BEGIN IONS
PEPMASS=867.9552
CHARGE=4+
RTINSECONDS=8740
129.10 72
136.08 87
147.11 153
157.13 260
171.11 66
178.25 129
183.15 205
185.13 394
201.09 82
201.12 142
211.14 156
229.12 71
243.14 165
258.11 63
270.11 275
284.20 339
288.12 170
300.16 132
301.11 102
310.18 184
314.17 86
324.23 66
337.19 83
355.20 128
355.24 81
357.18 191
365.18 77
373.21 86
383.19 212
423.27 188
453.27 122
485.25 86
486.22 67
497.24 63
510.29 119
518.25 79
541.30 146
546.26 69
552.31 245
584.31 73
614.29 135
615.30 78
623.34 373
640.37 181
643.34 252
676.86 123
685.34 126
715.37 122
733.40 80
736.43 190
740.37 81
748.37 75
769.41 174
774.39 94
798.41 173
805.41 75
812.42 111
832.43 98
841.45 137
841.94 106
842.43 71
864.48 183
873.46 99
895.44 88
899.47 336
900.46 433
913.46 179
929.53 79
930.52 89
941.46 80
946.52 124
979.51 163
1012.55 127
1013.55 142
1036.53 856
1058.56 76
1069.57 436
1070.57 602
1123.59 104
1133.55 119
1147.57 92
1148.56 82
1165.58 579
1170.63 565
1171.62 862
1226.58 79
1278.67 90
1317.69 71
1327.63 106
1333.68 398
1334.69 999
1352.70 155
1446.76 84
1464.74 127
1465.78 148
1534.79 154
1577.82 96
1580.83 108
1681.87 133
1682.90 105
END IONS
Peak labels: b13-18 = 1334.69; y9 = 1036.53; y10 = 1165.58; b2 = 185.13; y5 = 623.34; b3 = 284.20; a2 = 157.13; y4 = 552.31; internal PI-28 = 183.15; internal QID = 357.18; y6 = 736.43; y3 = 423.27; y2 = 310.18; y7 = 864.48; b7 = 640.37; b8 = 769.41; internal LE = 243.14; y8 = 979.51; internal PI = 211.14; b13 = 1352.70; y1 = 147.11; b14 = 1465.78; b6 = 541.30; internal EV-28 = 201.12; b16^2+ = 841.45; b16 = 1681.87; internal LEG = 300.16; y13 = 1464.74; b18^2+ = 946.52; b13^2+ = 676.86; internal PILE = 453.27; internal PILEG = 510.29; b15 = 1580.83; internal GDQ = 301.11; b16-18^2+ = 832.43; y14 = 1577.82; y10-18 = 1147.57; y11 = 1278.67; immonium Y = 136.08; internal LAE = 314.17; y10-17 = 1148.56; b4 = 355.24; b14^2+ = 733.40; b20-18^2+ = 1058.56; internal PTKEQ = 584.31; y1-18 = 129.10; internal EV = 229.12; y12-18 = 1317.69; internal VA = 171.11; internal PIL = 324.23; internal EQ = 258.11
Match: AIVAGEVEPTKEQIDTPILEGLEGDQLAELYK
Confidence: almost certain, 99%
Mods: none
Formula: C154H250N36O54
Calculated mass: 3467.7923 Da
Share of listed intensity explained: 53%
Protein: Nucleosome assembly protein 1-like 1 (nap-1, Q19007)
Residues: 71-102
Residues whose order the peaks leave open: A1-I2, G5-E6, P9-Q13, P17-I18, E20-G21
Apparently also in the isolation window: EASIYTGITLAEYFR, charge 2, m/z 867.44; its peaks: b2 = 201.09; b3 = 288.12; y3 = 485.25; y4 = 614.29; y5 = 685.34; y6 = 798.41; y7 = 899.47; y8 = 1012.55; y9 = 1069.57; y11 = 1333.68; y12 = 1446.76

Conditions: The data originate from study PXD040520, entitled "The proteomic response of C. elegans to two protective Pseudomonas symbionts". Sample organism: Caenorhabditis elegans. Recorded for this sample: material: whole body; genotype: wild type; treatment: Escherichia coli OP50 (control); time: 12 h post L4 (young adult); medium: peptone-free medium plates. For digestion, trypsin was used. Spectra were acquired by HCD fragmentation; the instrument was Orbitrap Fusion Lumos.